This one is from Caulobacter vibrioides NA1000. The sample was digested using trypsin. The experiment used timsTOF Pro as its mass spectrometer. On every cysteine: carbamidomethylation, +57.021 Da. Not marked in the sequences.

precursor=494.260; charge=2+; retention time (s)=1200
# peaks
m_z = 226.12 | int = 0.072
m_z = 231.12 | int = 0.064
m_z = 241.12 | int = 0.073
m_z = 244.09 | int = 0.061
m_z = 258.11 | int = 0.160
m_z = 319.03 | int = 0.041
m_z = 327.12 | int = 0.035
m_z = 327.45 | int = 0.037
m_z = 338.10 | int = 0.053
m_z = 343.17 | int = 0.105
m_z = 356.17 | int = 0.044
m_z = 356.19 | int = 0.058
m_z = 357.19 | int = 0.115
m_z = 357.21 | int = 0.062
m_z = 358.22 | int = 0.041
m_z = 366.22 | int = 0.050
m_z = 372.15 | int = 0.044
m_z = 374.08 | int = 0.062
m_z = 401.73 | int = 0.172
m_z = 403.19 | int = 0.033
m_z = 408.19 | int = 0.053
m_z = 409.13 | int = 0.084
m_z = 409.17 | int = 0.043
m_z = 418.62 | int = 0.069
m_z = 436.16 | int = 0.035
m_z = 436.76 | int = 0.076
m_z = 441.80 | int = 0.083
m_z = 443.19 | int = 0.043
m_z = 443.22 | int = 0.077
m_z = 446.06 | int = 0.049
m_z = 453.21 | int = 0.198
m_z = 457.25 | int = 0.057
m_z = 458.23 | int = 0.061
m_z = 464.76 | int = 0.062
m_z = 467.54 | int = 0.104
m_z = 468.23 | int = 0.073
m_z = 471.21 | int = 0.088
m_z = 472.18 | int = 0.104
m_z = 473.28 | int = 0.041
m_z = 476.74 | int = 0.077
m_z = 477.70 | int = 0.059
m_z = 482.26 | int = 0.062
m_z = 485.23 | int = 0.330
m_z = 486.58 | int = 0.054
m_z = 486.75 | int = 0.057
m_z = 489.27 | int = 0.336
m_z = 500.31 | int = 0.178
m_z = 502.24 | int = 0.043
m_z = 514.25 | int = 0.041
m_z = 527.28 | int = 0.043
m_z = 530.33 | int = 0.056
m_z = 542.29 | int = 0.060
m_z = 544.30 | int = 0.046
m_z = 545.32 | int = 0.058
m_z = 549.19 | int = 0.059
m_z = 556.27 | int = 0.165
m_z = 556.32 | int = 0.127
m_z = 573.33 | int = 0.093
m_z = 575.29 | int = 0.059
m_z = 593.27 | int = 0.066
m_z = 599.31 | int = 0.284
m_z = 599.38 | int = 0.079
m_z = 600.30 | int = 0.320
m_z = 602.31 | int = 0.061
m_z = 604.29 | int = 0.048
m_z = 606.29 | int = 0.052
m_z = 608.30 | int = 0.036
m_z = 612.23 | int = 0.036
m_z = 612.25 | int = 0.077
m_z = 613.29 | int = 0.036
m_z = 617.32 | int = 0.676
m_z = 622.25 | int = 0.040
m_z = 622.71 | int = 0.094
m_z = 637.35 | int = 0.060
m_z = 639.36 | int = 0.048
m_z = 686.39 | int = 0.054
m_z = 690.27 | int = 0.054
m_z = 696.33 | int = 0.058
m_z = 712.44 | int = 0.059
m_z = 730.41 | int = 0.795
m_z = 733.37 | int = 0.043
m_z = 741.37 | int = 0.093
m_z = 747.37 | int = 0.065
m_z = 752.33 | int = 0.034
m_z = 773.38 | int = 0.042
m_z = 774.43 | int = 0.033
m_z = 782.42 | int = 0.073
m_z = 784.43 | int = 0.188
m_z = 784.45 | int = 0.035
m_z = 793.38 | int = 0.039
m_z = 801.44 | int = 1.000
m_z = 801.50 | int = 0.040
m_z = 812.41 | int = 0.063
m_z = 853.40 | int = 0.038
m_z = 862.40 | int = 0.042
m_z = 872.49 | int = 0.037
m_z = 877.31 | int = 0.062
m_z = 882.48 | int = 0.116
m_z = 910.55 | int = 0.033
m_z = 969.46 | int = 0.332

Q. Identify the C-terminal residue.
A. Lysine, written K.

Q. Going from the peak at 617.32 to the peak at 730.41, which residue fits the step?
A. Observed 113.09, residue mass 113.08, matched to leucine or isoleucine (L/I).

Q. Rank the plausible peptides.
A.
1) DAALQNEVK [99%]

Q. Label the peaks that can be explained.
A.
489.27	y4
617.32	y5
730.41	y6
801.44	y7
872.49	y8
258.11	b3
613.29	b6
357.21	y3-18
599.31	y5-18
600.30	y5-17
357.19	y6-17(2+)
784.43	y7-17
356.19	internal LQN
372.15	internal QNE
485.23	internal LQNE

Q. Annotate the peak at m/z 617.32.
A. That's y5 at m/z 617.32, in other words the last 5 residues (QNEVK), charge 1+.

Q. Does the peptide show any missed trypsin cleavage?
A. None present.

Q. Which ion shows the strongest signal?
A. The ion at m/z 801.44 is y7, corresponding to the last 7 residues (ALQNEVK), charge 1+.